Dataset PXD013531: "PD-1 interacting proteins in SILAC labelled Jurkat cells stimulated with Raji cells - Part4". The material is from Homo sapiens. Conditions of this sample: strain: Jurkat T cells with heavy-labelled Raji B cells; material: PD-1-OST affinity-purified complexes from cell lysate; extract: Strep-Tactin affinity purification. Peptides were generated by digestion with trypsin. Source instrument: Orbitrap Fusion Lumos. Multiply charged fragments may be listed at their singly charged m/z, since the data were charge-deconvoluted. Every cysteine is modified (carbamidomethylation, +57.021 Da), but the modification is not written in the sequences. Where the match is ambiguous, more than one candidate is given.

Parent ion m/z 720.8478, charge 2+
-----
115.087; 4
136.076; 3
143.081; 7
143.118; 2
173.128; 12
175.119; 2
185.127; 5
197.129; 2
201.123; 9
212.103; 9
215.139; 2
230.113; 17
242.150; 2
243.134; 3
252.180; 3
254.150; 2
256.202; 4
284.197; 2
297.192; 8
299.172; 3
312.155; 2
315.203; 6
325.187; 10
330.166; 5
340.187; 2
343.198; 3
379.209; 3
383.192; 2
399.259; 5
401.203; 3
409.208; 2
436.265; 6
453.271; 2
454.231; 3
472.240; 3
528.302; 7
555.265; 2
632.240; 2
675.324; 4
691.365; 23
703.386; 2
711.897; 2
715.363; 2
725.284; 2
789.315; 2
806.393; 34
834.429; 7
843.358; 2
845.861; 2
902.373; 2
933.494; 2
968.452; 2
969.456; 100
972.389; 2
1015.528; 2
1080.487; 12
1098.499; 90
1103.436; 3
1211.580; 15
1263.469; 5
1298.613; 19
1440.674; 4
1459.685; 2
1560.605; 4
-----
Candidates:
1) AASLEYDYETIR[Label:13C(6)15N(4)] (firm)
PTMs: a heavy SILAC label on R12
Calculated mass: 1439.6808 Da
Precursor error: +0.2 ppm
Ion assignments:
y1 +R[Label:13C(6)15N(4)]: 185.127
y3 +TI: 399.259
y4 +E: 528.302
y5 +Y: 691.365
y6 +D: 806.393
y7 +Y: 969.456
y8 +E: 1098.499
y9 +L: 1211.580
y10 +S: 1298.613
b2 +AA: 143.081
b3 +S: 230.113
b4 +L: 343.198
b5 +E: 472.240
y8-H2O: 1080.487
b3-H2O: 212.103
b4-H2O: 325.187
b5-H2O: 454.231
a2: 115.087
a4: 315.203
SL-CO internal: 173.128
TI-H2O internal: 197.129
SL internal: 201.123
TI internal: 215.139
LE internal: 243.134
SLE-H2O internal: 312.155
SLE internal: 330.166
ASLE internal: 401.203
imm Y: 136.076